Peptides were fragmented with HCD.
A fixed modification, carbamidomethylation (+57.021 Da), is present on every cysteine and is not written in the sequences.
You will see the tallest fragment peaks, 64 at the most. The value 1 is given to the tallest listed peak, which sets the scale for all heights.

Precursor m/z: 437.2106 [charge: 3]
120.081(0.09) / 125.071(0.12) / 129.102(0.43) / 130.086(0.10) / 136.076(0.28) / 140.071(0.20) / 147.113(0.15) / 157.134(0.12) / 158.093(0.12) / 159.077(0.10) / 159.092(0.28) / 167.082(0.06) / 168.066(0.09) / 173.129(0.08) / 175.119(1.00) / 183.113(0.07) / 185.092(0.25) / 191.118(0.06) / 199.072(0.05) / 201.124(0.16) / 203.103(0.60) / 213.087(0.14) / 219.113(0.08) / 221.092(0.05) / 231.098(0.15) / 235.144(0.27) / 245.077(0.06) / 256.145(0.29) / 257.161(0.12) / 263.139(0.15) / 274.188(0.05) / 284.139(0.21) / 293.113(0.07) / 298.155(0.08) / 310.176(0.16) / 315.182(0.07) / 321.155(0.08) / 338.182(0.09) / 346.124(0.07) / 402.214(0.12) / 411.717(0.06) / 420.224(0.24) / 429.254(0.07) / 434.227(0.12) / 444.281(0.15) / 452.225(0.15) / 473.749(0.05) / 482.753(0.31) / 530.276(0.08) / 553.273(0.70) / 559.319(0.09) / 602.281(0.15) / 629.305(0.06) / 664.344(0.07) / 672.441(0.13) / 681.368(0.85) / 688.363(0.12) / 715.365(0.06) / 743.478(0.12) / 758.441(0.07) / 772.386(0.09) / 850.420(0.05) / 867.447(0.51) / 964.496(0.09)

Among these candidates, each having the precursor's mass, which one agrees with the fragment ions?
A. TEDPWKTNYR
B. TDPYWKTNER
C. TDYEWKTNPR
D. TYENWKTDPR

Option A, TEDPWKTNYR.

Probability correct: 0.99
Annotation:
175.119 → y1
681.368 → y5
553.273 → y4
203.103 → a2
867.447 → y6
482.753 → y7(2+)
256.145 → int. PW-CO
136.076 → Imm-Y
159.092 → Imm-W
284.139 → int. PW
231.098 → b2
452.225 → y3
213.087 → b2-H2O
158.093 → y1-NH3
434.227 → y6(2+)
338.182 → y2
964.496 → y7
321.155 → y2-NH3
530.276 → int. WKTN
346.124 → b3
664.344 → y5-NH3
315.182 → int. WK
245.077 → int. ED
473.749 → y7-H2O(2+)
850.420 → y6-NH3